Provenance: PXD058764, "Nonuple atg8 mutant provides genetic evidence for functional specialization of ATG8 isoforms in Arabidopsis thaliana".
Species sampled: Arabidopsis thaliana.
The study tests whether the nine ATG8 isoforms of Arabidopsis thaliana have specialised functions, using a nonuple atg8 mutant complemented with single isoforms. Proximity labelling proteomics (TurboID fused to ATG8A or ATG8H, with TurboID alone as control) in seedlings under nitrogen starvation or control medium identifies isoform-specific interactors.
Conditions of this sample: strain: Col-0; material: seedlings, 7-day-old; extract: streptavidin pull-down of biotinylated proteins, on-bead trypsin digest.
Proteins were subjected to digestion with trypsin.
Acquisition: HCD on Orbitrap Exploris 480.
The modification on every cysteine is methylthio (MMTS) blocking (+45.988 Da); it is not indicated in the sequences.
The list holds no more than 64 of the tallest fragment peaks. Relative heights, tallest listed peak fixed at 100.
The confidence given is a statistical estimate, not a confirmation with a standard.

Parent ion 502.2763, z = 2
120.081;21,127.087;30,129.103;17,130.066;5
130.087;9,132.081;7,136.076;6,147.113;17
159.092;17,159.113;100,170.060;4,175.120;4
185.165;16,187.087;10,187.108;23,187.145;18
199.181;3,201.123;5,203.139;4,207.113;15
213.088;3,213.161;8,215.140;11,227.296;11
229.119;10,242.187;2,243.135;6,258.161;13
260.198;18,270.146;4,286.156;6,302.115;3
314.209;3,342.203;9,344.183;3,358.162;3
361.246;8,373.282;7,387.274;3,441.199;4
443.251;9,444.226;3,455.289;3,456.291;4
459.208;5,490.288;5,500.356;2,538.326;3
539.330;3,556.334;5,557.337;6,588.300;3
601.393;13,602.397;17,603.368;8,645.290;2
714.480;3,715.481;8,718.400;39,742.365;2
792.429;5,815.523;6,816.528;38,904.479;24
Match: VWDLETLK
Estimated probability: 0.99
PTMs: none
Calculated mass: 1002.5386 Da
Precursor mass error: -0.5 ppm
Matched intensity: 29%
Cleavages seen: 7 of 7
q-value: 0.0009
Residues whose order the peaks leave open: none
Peaks accounted for: 147.11 (y1+ +K); 260.20 (y2+ +L); 361.25 (y3+ +T); 490.29 (y4+ +E); 603.37 (y5+ +L); 718.40 (y6+ +D); 904.48 (y7+ +W); 286.16 (b2+ +VW); 129.10 (y1-H2O+); 130.09 (y1-NH3+); 242.19 (y2-H2O+); 444.23 (y7-NH3++); 258.16 (a2+); 344.18 (int LET); 358.16 (int DLE); 459.21 (int DLET); 159.09 (imm W)